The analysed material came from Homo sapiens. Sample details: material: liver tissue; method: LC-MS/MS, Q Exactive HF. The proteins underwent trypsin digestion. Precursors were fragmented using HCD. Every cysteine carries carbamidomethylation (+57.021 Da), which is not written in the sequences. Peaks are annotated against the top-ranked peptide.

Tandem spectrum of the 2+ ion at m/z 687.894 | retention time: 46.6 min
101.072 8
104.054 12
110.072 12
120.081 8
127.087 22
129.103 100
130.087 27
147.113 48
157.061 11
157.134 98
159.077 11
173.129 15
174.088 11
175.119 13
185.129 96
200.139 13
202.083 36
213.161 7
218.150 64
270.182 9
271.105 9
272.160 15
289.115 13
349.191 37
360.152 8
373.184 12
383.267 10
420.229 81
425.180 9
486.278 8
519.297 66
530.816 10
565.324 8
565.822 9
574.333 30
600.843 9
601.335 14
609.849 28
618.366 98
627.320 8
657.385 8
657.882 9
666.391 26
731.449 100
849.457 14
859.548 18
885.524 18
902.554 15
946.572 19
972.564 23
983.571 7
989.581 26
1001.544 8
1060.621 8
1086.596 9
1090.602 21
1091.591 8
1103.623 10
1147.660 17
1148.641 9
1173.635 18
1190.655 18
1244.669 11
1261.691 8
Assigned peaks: y1 +K (147.113), y2 +A (218.150), y3 +M (349.191), y4 +A (420.229), y5 +V (519.297), y6 +V (618.366), y7 +I (731.449), y8 +K[Carbamyl] (902.554), y9 +S (989.581), y10 +N (1103.623), y11 +S (1190.655), y12 +A (1261.691), b2 +IA (185.129), b3 +S (272.160), y1-H2O (129.103), y1-NH3 (130.087), y2-H2O (200.139), y6-NH3 (601.335), y8-NH3 (885.524), y9-NH3 (972.564), y10-NH3 (1086.596), y11-NH3 (1173.635), y12-NH3 (1244.669), a2 (157.134), internal AS (159.077), internal SN-CO (174.088), internal SN (202.083), internal IV (213.161), internal VVA (270.182), internal SNS-H2O (271.105), internal SNS (289.115), internal ASNS (360.152), internal NSK[Carbamyl] (373.184), internal IVVA (383.267), immonium M (104.054)
Call: IASNSK[Carbamyl]IVVAMAK (likely) or [Carbamyl]-IASNSKIVVAMAK (unlikely)
Same sequence; the site is what is uncertain.
Protein's organism: Homo sapiens